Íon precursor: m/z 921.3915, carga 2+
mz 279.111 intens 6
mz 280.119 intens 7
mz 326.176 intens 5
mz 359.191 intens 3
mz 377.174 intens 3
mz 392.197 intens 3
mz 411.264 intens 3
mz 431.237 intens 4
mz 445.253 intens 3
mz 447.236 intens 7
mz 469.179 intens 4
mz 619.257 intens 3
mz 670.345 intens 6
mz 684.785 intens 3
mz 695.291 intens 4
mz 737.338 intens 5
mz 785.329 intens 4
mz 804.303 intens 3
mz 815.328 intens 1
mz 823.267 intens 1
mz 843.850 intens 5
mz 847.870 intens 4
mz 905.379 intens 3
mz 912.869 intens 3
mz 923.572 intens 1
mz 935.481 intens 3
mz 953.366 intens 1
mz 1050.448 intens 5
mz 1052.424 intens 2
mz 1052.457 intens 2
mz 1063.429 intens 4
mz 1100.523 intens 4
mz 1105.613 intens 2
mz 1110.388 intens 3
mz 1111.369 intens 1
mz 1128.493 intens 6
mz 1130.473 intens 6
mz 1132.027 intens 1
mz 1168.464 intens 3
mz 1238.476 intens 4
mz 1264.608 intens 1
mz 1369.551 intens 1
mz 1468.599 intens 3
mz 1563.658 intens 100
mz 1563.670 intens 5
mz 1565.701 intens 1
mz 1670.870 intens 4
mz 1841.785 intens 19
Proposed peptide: unidentified

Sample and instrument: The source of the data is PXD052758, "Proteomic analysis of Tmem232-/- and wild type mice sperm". Taxonomy: Mus musculus. Proteolysis: trypsin. The mass spectrometer was timsTOF Pro. Fragments with a clear isotope pattern were recalculated as singly charged ions.